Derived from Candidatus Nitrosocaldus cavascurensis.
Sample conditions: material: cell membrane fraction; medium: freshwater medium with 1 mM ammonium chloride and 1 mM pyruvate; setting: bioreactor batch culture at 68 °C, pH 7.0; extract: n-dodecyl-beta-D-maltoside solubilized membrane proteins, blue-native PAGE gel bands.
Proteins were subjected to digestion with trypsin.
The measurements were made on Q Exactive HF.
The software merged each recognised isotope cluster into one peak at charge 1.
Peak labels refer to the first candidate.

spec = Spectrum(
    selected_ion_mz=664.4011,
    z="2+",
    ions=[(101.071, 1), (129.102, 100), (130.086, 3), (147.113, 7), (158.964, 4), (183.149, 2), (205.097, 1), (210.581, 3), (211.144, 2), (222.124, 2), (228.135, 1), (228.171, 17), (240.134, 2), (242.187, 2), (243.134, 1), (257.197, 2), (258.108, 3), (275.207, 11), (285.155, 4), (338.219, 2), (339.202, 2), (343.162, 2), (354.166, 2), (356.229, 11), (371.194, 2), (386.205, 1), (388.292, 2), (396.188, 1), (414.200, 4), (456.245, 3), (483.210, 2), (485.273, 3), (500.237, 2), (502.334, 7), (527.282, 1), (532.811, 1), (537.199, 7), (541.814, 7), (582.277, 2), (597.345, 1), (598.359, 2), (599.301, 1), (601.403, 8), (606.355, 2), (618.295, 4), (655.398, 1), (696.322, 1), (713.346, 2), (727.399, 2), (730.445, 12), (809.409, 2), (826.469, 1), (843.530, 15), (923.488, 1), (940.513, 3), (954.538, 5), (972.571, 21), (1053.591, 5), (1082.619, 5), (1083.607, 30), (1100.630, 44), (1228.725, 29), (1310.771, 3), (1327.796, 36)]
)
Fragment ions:
- 147.113: y_1
- 275.207: y_2
- 388.292: y_3
- 502.334: y_4
- 601.403: y_5
- 730.445: y_6
- 843.530: y_7
- 972.571: y_8
- 1100.630: y_9
- 1228.725: y_10
- 228.171: b_2
- 356.229: b_3
- 485.273: b_4
- 598.359: b_5
- 727.399: b_6
- 826.469: b_7
- 940.513: b_8
- 1053.591: b_9
- 129.102: y_1-18
- 130.086: y_1-17
- 257.197: y_2-18
- 1082.619: y_9-18
- 1083.607: y_9-17
- 541.814: y_9-18(2+)
- 606.355: y_10-17(2+)
- 211.144: b_2-17
- 338.219: b_3-18
- 339.202: b_3-17
- 923.488: b_8-17
- 655.398: precursor-18(2+)
- 1327.796: precursor
- 228.135: int(NI)
- 242.187: int(IK)
- 243.134: int(EI)
- 258.108: int(QE)
- 343.162: int(EVN)
- 371.194: int(QEI)
- 386.205: int(KQE)
- 456.245: int(IEVN)
- 500.237: int(QEIE)
- 101.071: immonium Q
ID: VKQEIEVNIKK
ID confidence: confident
Also possible: none in contention
PTMs: none
Theoretical neutral mass: 1326.7871 Da
Precursor mass error: +0.4 ppm
Matched intensity: 87%
Bonds covered: 10 of 10
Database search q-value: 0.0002
Measured neutral mass: 1326.788 Da